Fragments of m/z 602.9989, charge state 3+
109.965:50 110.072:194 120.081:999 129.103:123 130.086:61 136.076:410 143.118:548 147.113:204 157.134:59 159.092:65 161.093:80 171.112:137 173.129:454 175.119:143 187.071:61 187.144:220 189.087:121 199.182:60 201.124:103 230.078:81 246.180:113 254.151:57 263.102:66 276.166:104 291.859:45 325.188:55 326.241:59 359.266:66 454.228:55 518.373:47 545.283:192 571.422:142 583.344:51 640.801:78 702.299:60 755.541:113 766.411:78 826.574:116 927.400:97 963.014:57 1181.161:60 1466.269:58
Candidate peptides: {"TSSLTDNFDAALLVIVK": "90%"}
Modified residues: none; Formula: C81H135N19O27; Calculated mass: 1805.9775 Da; Precursor error: -1.4 ppm; Intensity explained: 38%; From protein: Uncharacterized protein YgxA (ygxA, Q04385); Protein positions: 30-46; Taxon: Bacillus subtilis; Residues whose order the peaks leave open: T1-S2, S3-D9, A11-L12, L13-V14
Interpreted peaks: 147.113 y1 | 246.180 y2 | 359.266 y3 | 571.422 y5 | 755.541 y7 | 826.574 y8 | 189.087 b2 | 129.103 y1-H2O | 130.086 y1-NH3 | 702.299 b7-NH3 | 161.093 a2 | 326.241 LLV internal | 120.081 imm F

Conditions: Biological source: Bacillus subtilis subsp. subtilis str. 168. Sample details: strain: 168. Digest: trypsin. Data were collected on Q Exactive.